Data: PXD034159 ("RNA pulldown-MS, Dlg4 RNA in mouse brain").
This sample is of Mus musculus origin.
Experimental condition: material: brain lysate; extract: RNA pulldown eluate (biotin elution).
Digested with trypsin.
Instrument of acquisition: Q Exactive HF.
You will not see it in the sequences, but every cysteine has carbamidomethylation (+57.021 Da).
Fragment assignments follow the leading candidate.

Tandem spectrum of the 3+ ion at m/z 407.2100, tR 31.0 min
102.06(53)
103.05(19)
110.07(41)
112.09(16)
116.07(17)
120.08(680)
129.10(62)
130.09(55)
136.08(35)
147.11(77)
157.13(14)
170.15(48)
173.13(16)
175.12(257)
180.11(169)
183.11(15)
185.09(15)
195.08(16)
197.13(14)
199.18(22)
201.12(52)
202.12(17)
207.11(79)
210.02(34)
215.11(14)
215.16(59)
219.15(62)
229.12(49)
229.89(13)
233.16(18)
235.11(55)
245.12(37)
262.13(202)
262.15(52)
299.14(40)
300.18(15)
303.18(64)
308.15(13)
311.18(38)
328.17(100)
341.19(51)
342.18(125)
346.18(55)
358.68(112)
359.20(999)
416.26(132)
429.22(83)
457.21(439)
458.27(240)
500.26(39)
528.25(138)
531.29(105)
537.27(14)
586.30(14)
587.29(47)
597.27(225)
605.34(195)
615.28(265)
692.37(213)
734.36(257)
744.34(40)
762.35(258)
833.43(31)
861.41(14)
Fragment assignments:
  102.06 imm(E)
  112.09 imm(R-NH3)
  120.08 imm(F)
  175.12 y1
  180.11 y3^2
  185.09 int PS
  197.13 int VP
  207.11 int SF-CO
  235.11 int SF
  245.12 y2-NH3
  262.15 y2
  299.14 b6-H2O^2
  300.18 a3
  308.15 b6^2
  328.17 b3
  341.19 y3-H2O
  342.18 y3-NH3
  359.20 y3
  429.22 a4
  457.21 b4
  458.27 y4
  500.26 a5
  528.25 b5
  587.29 a6
  597.27 b6-H2O
  605.34 y5
  615.28 b6
  692.37 y6
  734.36 a7
  744.34 b7-H2O
  762.35 b7
  833.43 a8
  861.41 b8
Ranked matches:
1. RGNEASFVPSR [confident]
Modified residues: none
Monoisotopic mass: 1218.6105 Da
Intensity explained: 78%
Bonds covered: 8 of 10
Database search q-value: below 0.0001
From protein: Myosin-11 (Myh11, O08638)
Position in protein: 1930-1940